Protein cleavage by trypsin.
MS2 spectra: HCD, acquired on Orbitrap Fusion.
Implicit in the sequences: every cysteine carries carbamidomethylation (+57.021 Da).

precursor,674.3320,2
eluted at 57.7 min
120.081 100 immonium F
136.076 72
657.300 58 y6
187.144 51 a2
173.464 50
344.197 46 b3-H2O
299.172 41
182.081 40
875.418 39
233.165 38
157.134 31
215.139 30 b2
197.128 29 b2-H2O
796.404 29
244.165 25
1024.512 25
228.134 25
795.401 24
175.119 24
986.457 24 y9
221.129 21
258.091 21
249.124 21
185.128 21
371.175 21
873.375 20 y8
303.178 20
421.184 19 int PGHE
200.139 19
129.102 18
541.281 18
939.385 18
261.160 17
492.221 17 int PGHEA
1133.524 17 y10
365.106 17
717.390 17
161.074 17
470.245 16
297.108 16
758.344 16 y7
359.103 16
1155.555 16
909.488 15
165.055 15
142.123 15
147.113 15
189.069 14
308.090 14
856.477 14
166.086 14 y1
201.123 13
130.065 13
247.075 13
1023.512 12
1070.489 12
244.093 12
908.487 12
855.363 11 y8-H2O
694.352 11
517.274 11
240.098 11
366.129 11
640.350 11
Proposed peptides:
  ITFIDTPGHEAF	35%
  ITFLDTPGHEAF	30%
  LTFLDTPGHEAF	30%
Measured neutral mass: 1346.649 Da